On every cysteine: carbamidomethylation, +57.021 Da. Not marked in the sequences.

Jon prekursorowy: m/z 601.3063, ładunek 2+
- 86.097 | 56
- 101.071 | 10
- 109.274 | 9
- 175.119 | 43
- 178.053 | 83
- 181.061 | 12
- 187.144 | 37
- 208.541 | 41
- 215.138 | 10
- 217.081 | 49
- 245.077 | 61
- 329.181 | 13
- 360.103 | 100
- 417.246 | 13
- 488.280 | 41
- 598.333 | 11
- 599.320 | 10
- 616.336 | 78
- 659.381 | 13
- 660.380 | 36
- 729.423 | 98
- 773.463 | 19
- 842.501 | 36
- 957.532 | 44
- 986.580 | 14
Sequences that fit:
1) DEDLLQALER | very strong, 99%
PTMs: none | Chemical formula: C50H84N14O20 | Precursor error: -0.5 ppm | Bonds covered: 7 of 9 | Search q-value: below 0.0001 | Precursor neutral mass: 1200.598 Da
Peak annotations:
- 86.097 | 56 [imm. L/I]
- 101.071 | 10 [imm. Q]
- 109.274 | 9 [unassigned]
- 175.119 | 43 [y_1]
- 178.053 | 83 [unassigned]
- 181.061 | 12 [unassigned]
- 187.144 | 37 [unassigned]
- 208.541 | 41 [unassigned]
- 215.138 | 10 [unassigned]
- 217.081 | 49 [a_2]
- 245.077 | 61 [b_2]
- 329.181 | 13 [unassigned]
- 360.103 | 100 [b_3]
- 417.246 | 13 [y_3]
- 488.280 | 41 [y_4]
- 598.333 | 11 [y_5-H2O]
- 599.320 | 10 [unassigned]
- 616.336 | 78 [y_5]
- 659.381 | 13 [unassigned]
- 660.380 | 36 [unassigned]
- 729.423 | 98 [y_6]
- 773.463 | 19 [unassigned]
- 842.501 | 36 [y_7]
- 957.532 | 44 [y_8]
- 986.580 | 14 [unassigned]

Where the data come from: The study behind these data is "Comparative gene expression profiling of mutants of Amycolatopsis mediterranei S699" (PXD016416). This one is from Amycolatopsis mediterranei S699. Experimental condition: material: cells. Protease: trypsin. The instrument in this experiment was Q Exactive.